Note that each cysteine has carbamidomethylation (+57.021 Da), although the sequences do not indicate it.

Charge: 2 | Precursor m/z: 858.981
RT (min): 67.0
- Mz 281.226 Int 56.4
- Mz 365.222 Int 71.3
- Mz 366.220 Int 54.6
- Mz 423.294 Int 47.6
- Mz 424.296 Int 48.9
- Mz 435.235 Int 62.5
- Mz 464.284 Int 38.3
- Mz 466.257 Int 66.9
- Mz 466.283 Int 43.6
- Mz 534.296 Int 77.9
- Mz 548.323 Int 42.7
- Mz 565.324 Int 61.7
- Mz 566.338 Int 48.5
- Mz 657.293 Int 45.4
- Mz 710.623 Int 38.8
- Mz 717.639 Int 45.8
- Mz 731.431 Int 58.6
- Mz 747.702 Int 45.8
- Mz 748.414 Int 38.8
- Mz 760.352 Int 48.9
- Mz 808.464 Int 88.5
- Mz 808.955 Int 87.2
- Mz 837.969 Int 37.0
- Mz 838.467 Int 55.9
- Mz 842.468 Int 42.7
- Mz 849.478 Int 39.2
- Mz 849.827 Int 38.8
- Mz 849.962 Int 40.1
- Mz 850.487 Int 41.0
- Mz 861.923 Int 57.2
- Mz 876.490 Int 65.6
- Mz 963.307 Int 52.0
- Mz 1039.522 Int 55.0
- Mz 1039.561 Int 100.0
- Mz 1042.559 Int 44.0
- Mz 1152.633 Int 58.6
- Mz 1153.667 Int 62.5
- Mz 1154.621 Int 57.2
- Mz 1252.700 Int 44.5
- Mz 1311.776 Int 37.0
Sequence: TPGPIVIYQTLVYPR
Estimated probability: 99%
Formula: C82H129N19O21
Backbone bonds with an ion: 8 of 14
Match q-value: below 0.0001
Observed mass: 1715.947 Da
Annotated peaks: internal PIVI (423.294), y3 (435.235), internal PGPIV (464.284), b5 (466.257), y4 (534.296), b6 (565.324), y12++ (731.431), y14++ (808.464), p-NH3++ (850.487), y7 (876.490), y8 (1039.561), y9 (1152.633)

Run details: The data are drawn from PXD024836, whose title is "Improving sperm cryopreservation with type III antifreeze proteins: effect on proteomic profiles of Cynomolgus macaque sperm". Peptides were produced with trypsin as the protease. Instrument | timsTOF Pro.